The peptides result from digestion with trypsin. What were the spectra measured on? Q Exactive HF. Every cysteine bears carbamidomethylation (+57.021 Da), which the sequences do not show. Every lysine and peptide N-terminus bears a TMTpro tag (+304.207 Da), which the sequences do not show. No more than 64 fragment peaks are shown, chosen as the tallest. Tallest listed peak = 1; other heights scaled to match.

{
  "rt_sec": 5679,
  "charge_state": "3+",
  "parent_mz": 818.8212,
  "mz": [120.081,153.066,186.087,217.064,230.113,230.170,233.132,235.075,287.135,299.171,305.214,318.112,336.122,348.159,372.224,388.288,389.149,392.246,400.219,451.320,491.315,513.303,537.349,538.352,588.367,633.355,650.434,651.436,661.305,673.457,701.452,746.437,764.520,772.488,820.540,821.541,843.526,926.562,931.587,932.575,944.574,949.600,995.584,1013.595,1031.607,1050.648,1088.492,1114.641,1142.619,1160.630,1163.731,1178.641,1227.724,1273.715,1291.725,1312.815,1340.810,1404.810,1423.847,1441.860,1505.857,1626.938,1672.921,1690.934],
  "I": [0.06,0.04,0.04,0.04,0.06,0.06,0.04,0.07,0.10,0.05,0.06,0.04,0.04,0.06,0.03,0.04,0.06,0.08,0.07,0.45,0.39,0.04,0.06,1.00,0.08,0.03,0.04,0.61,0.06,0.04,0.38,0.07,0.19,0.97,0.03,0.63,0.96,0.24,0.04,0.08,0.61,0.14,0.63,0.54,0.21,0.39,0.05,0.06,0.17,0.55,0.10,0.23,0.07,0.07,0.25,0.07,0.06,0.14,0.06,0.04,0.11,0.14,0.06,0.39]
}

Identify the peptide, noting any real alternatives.
SVPLAATSM[+15.9949]LITQGLISK (99%)

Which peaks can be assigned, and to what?
186.087 = int(QG) | 217.064 = int(SM[+15.9949]-H2O) | 230.113 = int(TQ) | 235.075 = int(SM[+15.9949]) | 287.135 = int(TQG) | 299.171 = int(QGL) | 305.214 = cleaved tag | 318.112 = int(TSM[+15.9949]-H2O) | 336.122 = int(TSM[+15.9949]) | 348.159 = int(SM[+15.9949]L) | 392.246 = b1+ | 400.219 = int(ITQG) | 451.320 = y1+ | 491.315 = b2+ | 538.352 = y2+ | 588.367 = b3+ | 651.436 = y3+ | 673.457 = a4+ | 701.452 = b4+ | 764.520 = y4+ | 772.488 = b5+ | 821.541 = y5+ | 843.526 = b6+ | 926.562 = b7-H2O+ | 931.587 = y6-H2O+ | 932.575 = y6-NH3+ | 944.574 = b7+ | 949.600 = y6+ | 1013.595 = b8-H2O+ | 1031.607 = b8+ | 1050.648 = y7+ | 1114.641 = b9-CH4SO+ | 1160.630 = b9-H2O+ | 1163.731 = y8+ | 1178.641 = b9+ | 1227.724 = p++ | 1273.715 = b10-H2O+ | 1291.725 = b10+ | 1340.810 = b11-CH4SO+ | 1404.810 = b11+ | 1423.847 = y10+ | 1441.860 = b12-CH4SO+ | 1505.857 = b12+ | 1626.938 = b14-CH4SO+ | 1672.921 = b14-H2O+ | 1690.934 = b14+

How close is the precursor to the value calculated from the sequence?
With a calculated m/z of 818.8214, the error comes to -0.3 ppm.